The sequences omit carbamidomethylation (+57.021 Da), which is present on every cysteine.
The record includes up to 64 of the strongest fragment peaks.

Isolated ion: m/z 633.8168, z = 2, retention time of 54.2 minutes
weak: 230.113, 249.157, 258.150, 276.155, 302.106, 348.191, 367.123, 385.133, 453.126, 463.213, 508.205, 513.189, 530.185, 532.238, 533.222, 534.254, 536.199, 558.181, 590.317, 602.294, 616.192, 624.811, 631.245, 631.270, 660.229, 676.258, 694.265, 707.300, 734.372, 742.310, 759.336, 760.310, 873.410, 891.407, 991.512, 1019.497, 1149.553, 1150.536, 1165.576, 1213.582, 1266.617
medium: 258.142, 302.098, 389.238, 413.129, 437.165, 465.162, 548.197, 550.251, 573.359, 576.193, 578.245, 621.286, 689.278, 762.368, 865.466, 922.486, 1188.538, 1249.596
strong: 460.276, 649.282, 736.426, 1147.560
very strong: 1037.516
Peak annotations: 276.16 = y2; 389.24 = y3; 460.28 = y4; 573.36 = y5; 736.43 = y6; 865.47 = y7; 922.49 = y8; 1037.52 = y9; 1165.58 = y10; 230.11 = b2; 694.27 = b6; 258.14 = y2-H2O; 1019.50 = y9-H2O; 1147.56 = y10-H2O; 385.13 = b4-NH3; 513.19 = b5-H2O; 676.26 = b6-H2O; 624.81 = prec-H2O 2+; 1266.62 = prec; 302.10 = int. N[Deamidated]GE; 348.19 = int. YIA; 465.16 = int. N[Deamidated]GEY
Best match: TQN[Deamidated]GEYIALEK, probability 99%
PTMs: deamidation on N3
Elemental formula: C55H87N13O21
Intensity explained: 54%
Backbone bonds with an ion: 9 of 10
Species: Schizosaccharomyces pombe
Precursor neutral mass: 1265.619 Da
Residues the ladder does not order: E10-K11

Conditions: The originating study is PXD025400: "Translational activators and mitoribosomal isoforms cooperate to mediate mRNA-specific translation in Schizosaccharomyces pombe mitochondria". The specimen is from Schizosaccharomyces pombe 927. The sample: material: mitochondria; extract: anti-cMyc immunoprecipitate. Protease: trypsin. MS/MS acquired on timsTOF Pro.